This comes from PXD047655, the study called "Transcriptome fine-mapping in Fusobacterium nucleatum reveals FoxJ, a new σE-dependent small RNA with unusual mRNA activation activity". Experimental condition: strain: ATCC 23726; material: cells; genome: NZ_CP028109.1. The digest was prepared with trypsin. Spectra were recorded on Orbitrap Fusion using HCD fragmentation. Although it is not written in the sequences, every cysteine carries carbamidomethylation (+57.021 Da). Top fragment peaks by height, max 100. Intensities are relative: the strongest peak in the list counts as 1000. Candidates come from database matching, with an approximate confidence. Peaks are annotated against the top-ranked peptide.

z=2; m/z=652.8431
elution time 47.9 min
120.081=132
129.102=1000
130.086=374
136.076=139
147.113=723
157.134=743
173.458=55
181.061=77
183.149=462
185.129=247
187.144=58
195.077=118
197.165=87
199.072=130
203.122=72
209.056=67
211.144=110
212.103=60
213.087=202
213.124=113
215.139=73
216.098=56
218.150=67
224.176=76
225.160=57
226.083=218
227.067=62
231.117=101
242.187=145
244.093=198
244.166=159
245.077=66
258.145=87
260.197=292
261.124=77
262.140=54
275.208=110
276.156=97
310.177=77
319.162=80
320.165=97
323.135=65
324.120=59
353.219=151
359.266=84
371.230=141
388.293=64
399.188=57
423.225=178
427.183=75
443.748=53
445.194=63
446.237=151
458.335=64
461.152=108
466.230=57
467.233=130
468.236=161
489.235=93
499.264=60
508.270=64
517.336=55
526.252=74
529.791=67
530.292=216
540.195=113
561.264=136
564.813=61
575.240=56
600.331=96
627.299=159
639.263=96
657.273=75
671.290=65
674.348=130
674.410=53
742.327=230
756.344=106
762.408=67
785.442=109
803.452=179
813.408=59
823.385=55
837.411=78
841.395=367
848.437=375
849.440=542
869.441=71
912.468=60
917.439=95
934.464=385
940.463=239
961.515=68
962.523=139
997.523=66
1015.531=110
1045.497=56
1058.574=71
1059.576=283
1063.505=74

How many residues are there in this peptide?
The peptide has 11 residues.

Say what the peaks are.
y1-H2O at 129.102; y1 at 147.113; y8 at 934.464; y1-NH3 at 130.086; y4 at 446.237; b3-H2O at 353.219; b2 at 242.187; b3 at 371.230; imm Y at 136.076; y5 at 561.264; y6 at 674.348; y8-NH3 at 917.439; internal PYLD at 489.235; y7 at 837.411; b2-H2O at 224.176; y9 at 1063.505; y2 at 218.150; b2-NH3 at 225.160; y9-H2O at 1045.497

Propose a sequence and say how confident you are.
KLEPYLDNNAK [high]